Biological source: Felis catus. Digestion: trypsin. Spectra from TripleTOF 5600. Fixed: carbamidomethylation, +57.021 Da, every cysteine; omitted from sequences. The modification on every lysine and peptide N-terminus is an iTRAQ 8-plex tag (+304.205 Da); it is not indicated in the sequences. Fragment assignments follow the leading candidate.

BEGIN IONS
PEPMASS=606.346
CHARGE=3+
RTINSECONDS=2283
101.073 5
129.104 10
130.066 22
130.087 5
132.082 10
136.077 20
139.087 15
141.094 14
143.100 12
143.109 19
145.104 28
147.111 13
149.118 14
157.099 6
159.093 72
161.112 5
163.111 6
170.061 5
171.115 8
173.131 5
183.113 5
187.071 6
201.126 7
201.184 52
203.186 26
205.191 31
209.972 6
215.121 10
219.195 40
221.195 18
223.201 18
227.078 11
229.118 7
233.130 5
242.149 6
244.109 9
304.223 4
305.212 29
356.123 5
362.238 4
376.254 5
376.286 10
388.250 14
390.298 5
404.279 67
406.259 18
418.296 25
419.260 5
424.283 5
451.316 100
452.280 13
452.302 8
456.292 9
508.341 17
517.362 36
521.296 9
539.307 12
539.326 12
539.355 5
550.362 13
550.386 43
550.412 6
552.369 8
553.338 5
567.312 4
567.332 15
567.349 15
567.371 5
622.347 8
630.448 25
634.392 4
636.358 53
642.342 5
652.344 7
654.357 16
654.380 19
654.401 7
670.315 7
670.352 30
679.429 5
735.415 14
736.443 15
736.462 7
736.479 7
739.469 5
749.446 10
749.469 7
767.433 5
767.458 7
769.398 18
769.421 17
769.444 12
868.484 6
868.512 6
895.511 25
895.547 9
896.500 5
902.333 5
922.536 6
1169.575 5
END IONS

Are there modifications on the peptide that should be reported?
Negative.

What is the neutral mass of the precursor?
The calculation (m/z − 1.00728) × 3 returns 1816.016 Da.

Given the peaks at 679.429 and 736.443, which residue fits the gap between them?
Here the gap is 57.014, a match for glycine (G) with its residue mass of 57.021.

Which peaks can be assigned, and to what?
451.316 y1
550.386 y2
679.429 y3
736.443 y4
922.536 y5
404.279 b1
567.349 b2
654.380 b3
767.458 b4
895.511 b5
636.358 b3-18
749.446 b4-18
376.286 a1
539.355 a2
739.469 a4
136.077 immonium Y
159.093 immonium W
305.212 whole tag

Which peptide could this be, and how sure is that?
#1 VYSLQWGEVK (prob. 99%)

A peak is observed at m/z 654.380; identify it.
The m/z 654.380 peak is b3, meaning the first 3 residues (VYS), charge 1+.

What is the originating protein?
Acrosin (CFI, A0ABI7ZBP8), residues 561 to 570.